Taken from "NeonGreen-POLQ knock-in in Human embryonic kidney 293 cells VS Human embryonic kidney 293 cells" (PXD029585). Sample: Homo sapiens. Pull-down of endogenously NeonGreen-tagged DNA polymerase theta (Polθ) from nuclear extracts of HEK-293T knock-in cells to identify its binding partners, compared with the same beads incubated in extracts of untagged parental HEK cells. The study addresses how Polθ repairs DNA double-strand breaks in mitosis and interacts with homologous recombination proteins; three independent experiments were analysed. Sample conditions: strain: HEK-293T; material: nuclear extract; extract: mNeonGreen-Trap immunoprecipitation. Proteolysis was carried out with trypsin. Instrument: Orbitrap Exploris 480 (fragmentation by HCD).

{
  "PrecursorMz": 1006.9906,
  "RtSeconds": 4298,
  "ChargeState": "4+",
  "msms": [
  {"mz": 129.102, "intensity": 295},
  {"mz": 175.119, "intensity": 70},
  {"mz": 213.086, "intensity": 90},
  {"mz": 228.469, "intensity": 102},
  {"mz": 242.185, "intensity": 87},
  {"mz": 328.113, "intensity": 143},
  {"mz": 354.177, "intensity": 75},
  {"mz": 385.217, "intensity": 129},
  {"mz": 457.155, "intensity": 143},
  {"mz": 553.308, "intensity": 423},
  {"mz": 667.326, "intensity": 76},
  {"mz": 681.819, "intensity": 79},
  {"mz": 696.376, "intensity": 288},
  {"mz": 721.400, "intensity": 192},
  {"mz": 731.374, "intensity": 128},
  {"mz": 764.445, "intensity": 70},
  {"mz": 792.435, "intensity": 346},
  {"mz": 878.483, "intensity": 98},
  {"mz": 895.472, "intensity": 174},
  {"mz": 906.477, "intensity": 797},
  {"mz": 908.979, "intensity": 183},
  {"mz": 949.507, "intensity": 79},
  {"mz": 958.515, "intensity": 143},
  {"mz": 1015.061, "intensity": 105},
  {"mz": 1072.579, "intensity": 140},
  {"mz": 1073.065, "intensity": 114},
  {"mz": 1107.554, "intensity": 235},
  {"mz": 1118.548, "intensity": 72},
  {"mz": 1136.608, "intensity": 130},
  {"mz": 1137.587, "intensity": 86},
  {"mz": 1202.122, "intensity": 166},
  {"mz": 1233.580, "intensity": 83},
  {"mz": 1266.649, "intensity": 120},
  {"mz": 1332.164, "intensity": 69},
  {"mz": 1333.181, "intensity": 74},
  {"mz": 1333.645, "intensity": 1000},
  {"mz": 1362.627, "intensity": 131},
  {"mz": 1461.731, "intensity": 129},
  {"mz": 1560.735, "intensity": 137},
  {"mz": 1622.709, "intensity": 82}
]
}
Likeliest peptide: RVEPAPAANPDDEMEMQDLVIELKPEPDAQPQQAPR (99%)
Modified residues: none; Formula: C171H274N48O60S2; Calculated monoisotopic mass: 4023.9306 Da; Mass error: +0.7 ppm; Share of listed intensity explained: 89%; Source protein: Zinc finger protein 296 (ZNF296, Q8WUU4); Location: 12-47; Precursor neutral mass: 4023.933 Da; Residues the ladder does not order: R1-E3, P4-A5, P6-A7, P10-D11, I21-L23, P25-E26, P27-D28, A29-Q30, P31-P35
Fragment assignments: y12 (1333.645), b9 (906.477), b5 (553.308), b8 (792.435), y6 (696.376), y10 (1107.554), b7 (721.400), y16^2 (908.979), y8 (895.472), y21^2 (1202.122), internal-PDD (328.113), y17^2 (958.515), internal-PDDE (457.155), y19^2 (1072.579), b13 (1362.627), y20^2 (1136.608), b3 (385.217), y13 (1461.731), y13^2 (731.374), y22^2 (1266.649), y18^2 (1015.061), a9 (878.483), internal-PD (213.086), internal-LK (242.185), b12 (1233.580), b15 (1622.709), b13^2 (681.819), y17-H2O^2 (949.507), y12^2 (667.326), internal-QPQ (354.177), b11 (1118.548), y1 (175.119), a8 (764.445), y23^2 (1332.164)